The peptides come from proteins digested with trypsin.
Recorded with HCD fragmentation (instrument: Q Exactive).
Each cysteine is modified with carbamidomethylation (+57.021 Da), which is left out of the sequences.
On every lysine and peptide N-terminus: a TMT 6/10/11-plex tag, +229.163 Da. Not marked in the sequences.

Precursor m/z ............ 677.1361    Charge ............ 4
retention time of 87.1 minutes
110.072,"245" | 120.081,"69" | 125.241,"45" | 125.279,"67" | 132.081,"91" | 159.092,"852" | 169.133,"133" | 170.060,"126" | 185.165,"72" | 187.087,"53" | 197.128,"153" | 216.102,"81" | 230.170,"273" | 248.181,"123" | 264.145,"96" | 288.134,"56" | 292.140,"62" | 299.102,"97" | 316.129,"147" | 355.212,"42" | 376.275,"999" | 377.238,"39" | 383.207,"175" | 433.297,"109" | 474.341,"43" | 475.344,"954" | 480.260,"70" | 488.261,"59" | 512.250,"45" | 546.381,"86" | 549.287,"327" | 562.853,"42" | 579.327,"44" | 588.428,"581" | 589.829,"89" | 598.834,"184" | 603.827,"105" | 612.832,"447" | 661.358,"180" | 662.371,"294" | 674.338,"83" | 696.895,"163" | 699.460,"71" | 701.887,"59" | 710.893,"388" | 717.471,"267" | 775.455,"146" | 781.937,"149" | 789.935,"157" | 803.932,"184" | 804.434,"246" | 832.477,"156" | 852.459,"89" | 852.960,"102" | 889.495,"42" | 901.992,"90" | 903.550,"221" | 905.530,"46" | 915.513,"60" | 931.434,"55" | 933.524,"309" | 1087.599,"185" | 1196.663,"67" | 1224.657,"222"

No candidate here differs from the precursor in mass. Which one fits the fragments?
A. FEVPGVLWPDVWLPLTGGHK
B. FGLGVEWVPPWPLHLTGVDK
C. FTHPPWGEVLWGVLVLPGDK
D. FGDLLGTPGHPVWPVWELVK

The answer is D, FGDLLGTPGHPVWPVWELVK.

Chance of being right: 0.99
Fragment ions: immonium H = 110.072, immonium F = 120.081, immonium W = 159.092, PV-CO internal = 169.133, PV internal = 197.128, intact tag = 230.170, WE-CO internal = 288.134, PGH internal = 292.140, WE internal = 316.129, y1 = 376.275, b1 = 377.238, PVW internal = 383.207, y2 = 475.344, PVWP internal = 480.260, PGHPV internal = 488.261, PVWE internal = 512.250, b3 = 549.287, PVWPV internal = 579.327, y3 = 588.428, b10-H2O++ = 603.827, b10++ = 612.832, b11++ = 661.358, b4 = 662.371, PGHPVW internal = 674.338, y4-H2O = 699.460, b12-H2O++ = 701.887, b12++ = 710.893, y4 = 717.471, b5 = 775.455, b13++ = 803.932, b13++ 13C = 804.434, b6 = 832.477, b14++ = 852.459, b14++ 13C = 852.960, b15++ = 901.992, y5 = 903.550, a7 = 905.530, b7-H2O = 915.513, b7 = 933.524, b9 = 1087.599, a10 = 1196.663, b10 = 1224.657